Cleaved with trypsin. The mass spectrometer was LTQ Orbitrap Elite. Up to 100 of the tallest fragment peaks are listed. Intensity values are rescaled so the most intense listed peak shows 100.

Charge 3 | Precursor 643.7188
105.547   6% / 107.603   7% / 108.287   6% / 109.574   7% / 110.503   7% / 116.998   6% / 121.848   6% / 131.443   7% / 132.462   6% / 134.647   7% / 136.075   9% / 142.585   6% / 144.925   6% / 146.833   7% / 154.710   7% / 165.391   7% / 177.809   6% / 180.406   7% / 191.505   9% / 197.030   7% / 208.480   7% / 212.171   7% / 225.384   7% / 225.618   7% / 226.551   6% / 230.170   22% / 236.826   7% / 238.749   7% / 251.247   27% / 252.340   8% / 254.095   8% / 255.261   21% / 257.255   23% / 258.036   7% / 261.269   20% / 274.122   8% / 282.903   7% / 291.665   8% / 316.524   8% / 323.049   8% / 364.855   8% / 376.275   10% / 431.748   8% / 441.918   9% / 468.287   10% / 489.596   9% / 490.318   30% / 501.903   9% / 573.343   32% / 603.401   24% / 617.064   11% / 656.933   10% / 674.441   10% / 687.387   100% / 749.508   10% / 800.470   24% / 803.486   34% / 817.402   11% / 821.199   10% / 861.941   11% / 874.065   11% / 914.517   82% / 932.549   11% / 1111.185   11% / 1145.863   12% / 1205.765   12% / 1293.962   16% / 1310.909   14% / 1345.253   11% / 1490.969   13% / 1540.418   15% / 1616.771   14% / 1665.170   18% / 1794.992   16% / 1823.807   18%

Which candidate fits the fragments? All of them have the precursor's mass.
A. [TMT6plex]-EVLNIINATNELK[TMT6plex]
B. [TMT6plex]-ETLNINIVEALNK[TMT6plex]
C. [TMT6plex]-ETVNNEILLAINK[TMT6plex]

The answer is B.

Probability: 99%
Assigned peaks:
cleaved tag	230.170
y_1+	376.275
y_2+	490.318
b_3+	573.343
y_3+	603.401
y_4+	674.441
b_4+	687.387
b_5+	800.470
y_5+	803.486
b_6+	914.517